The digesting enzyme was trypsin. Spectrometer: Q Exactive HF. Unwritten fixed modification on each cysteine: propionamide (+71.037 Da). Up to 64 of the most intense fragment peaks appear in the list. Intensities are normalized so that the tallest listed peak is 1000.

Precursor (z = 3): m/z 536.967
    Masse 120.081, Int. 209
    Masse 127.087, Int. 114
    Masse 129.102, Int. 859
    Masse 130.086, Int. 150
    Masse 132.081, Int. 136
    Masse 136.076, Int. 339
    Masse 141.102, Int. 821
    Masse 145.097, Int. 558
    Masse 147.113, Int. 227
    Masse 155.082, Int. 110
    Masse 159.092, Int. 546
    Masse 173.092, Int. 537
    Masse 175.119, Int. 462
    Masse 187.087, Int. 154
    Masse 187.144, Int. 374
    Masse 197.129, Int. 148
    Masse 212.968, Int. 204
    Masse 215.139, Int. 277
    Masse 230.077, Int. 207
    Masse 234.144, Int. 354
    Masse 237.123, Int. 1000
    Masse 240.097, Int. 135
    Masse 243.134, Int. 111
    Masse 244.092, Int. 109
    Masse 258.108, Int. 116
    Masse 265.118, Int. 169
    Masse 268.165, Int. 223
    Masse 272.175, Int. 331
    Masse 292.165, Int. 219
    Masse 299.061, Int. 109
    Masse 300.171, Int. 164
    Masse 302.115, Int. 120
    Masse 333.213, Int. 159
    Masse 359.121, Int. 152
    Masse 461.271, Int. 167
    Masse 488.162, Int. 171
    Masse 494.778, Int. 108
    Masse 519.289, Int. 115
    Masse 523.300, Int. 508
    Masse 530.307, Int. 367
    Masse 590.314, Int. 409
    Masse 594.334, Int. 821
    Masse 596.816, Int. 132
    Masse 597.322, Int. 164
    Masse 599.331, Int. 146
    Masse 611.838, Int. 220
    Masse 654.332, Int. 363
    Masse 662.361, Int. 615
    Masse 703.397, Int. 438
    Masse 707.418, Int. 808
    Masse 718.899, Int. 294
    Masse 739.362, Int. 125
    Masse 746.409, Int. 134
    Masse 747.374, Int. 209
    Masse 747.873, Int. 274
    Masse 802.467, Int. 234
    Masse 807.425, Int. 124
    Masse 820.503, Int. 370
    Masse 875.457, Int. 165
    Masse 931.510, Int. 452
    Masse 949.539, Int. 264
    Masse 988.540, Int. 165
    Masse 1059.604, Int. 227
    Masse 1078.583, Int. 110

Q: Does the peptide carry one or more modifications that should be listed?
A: No modifications to list.

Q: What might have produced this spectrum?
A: ATITYKEVLEQVSK - 99%

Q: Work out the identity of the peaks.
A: 129.102 y1-H2O, 130.086 y1-NH3, 136.076 immonium Y, 145.097 a2, 147.113 y1, 155.082 b2-H2O, 173.092 b2, 234.144 y2, 268.165 b3-H2O, 333.213 y3, 461.271 y4, 530.307 y9++, 590.314 y5, 611.838 y10++, 662.361 y11++, 703.397 y6, 718.899 y12++, 802.467 y7, 807.425 b7, 931.510 y8, 1059.604 y9
Likely also present: IWDNEEILAGYKR, 3+, precursor 536.28. Ions: 175.119 y1, 300.171 b2, 523.300 y4, 594.334 y5, 707.418 y6, 820.503 y7, 1078.583 y9